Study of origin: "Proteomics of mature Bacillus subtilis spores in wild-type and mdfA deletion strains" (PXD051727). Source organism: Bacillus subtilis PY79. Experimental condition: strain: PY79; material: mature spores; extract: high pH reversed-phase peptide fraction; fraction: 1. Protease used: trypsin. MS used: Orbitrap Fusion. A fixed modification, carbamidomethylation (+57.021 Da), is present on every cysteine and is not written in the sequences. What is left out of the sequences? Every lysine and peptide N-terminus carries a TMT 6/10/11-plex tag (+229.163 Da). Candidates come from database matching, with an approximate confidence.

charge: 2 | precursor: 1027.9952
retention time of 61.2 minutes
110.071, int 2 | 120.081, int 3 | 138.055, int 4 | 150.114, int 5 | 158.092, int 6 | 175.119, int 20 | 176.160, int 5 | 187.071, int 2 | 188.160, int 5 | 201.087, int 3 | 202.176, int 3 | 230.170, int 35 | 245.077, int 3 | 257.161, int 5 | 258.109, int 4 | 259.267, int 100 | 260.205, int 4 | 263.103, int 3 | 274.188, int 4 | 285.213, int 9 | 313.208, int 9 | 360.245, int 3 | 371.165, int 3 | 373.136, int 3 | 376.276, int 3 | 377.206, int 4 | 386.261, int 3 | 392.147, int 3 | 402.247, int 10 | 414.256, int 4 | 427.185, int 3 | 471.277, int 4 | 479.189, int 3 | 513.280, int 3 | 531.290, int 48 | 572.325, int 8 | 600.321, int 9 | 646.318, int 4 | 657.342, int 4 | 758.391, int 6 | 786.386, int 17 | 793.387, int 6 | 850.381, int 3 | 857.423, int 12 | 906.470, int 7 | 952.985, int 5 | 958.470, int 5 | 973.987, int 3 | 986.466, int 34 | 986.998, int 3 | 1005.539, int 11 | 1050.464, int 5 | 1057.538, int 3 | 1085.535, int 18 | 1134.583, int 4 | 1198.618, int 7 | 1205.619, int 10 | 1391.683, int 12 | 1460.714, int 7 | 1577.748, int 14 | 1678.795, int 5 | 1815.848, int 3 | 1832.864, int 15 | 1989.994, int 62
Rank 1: M(+15.99)TGEGEAEVIFDEQVR (prob. 99%)
Error: -3.4 ppm; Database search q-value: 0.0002; Source protein: tRNA-specific 2-thiouridylase MnmA (mnmA, O35020); Location: 321-336; Taxon: Bacillus subtilis; Order not fixed by the main ion series: G3-E4, G5-E6
Fragment assignments: 175.119 y1+, 274.188 y2+, 402.247 y3+, 531.290 y4+, 646.318 y5+, 793.387 y6+, 906.470 y7+, 1005.539 y8+, 1134.583 y9+, 1205.619 y10+, 1391.683 y12+, 1577.748 y14+, 1678.795 y15+, 377.206 b1+, 850.381 b6+, 1050.464 b8+, 158.092 y1-NH3+, 257.161 y2-NH3+, 513.280 y4-H2O+, 414.256 b2-CH4SO+, 471.277 b3-CH4SO+, 600.321 b4-CH4SO+, 657.342 b5-CH4SO+, 786.386 b6-CH4SO+, 857.423 b7-CH4SO+, 986.466 b8-CH4SO+, 1085.535 b9-CH4SO+, 1198.618 b10-CH4SO+, 1460.714 b12-CH4SO+, 258.109 GEA internal, 373.136 DEQ internal, 392.147 FDE internal, 120.081 imm. F, 230.170 intact tag